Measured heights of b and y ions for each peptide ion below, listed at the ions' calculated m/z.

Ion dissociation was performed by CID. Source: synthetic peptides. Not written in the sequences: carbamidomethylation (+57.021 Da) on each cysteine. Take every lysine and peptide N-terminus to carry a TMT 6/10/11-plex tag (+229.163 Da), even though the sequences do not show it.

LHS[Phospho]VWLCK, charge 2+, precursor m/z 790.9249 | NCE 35
343.254 29 b1
373.694 2 b4++
376.276 50 y1
418.239 1 y4++
466.733 3 b5++
480.313 30 b2
523.275 2 b6++
536.306 29 y2
551.272 1 y6++
603.291 100 b7++
619.801 17 y7++
647.312 10 b3
649.390 55 y3
746.380 38 b4
835.470 80 y4
932.459 14 b5
934.538 66 y5
1045.543 16 b6
1101.536 20 y6
1205.574 13 b7
1238.595 10 y7

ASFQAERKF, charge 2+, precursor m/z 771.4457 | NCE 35
301.207 12 b1
388.239 8 b2
504.295 2 y6++
510.277 6 b7++
523.344 18 y2
535.308 8 b3
577.830 2 y7++
621.346 7 y8++
663.366 19 b4
679.445 54 y3
688.906 100 b8++
734.403 10 b5
808.488 5 y4
863.446 51 b6
879.525 11 y5
1007.584 9 y6
1019.547 12 b7
1154.652 9 y7
1241.684 19 y8

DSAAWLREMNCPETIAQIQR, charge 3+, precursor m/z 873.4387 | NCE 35
303.178 2 y2
345.197 20 b1
415.248 1 y7++
416.262 5 y3
432.229 6 b2
503.266 14 b3
515.288 12 b7++
528.296 1 y9++
544.320 8 y4
574.303 30 b4
579.809 10 b8++
608.311 2 y10++
615.357 19 y5
645.329 6 b9++
702.351 38 b10++
728.441 16 y6
730.853 5 y12++
760.383 33 b5
782.366 58 b11++
795.374 5 y13++
829.489 37 y7
830.892 24 b12++
895.414 41 b13++
929.967 12 y15++
945.937 43 b14++
958.532 7 y8
1002.479 29 b15++
1023.006 15 y16++
1029.568 7 b7
1037.998 41 b16++
1055.584 64 y9
1058.525 19 y17++
1094.043 18 y18++
1102.027 51 b17++
1137.560 100 y19++
1158.610 14 b8
1215.615 16 y10
1222.599 31 b19++
1289.651 3 b9
1329.658 12 y11
1403.694 5 b10
1460.698 8 y12
1563.725 2 b11
1589.741 20 y13
1660.777 1 b12